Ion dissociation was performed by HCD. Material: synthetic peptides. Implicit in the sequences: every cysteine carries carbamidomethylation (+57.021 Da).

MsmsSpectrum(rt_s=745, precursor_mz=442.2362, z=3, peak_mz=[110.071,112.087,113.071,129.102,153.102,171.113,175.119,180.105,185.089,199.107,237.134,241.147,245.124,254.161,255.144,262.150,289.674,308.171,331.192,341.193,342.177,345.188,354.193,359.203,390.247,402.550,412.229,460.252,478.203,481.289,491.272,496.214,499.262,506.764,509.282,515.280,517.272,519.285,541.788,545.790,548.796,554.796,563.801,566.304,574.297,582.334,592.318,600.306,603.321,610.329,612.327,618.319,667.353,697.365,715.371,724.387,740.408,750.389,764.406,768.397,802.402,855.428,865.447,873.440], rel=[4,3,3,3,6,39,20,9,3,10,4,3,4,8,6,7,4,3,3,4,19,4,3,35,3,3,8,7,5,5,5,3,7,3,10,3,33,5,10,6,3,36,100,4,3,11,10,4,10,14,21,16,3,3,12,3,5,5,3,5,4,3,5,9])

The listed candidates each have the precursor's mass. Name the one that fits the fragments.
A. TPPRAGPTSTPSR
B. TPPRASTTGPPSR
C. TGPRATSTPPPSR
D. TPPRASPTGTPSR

Candidate D. Matched b and y ions: 12 for A, 12 for B, 6 for C and 16 for D.

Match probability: 99%
Fragment assignments: 112.087 [R-NH3 immonium] | 171.113 [a2] | 175.119 [y1] | 180.105 [y3^2+] | 199.107 [b2] | 245.124 [y2-NH3] | 254.161 [internal PR] | 262.150 [y2] | 341.193 [y3-H2O] | 342.177 [y3-NH3] | 345.188 [b7-H2O^2+] | 354.193 [b7^2+] | 359.203 [y3] | 412.229 [internal PRAS] | 460.252 [y4] | 499.262 [y5-H2O] | 506.764 [y10-NH3^2+] | 509.282 [internal PPRAS] | 517.272 [y5] | 554.796 [y11-H2O^2+] | 563.801 [y11^2+] | 582.334 [a6] | 592.318 [b6-H2O] | 600.306 [y6-H2O] | 603.321 [y12-H2O^2+] | 610.329 [b6] | 612.327 [y12^2+] | 618.319 [y6] | 697.365 [y7-H2O] | 715.371 [y7] | 802.402 [y8] | 855.428 [y9-H2O] | 865.447 [b9] | 873.440 [y9]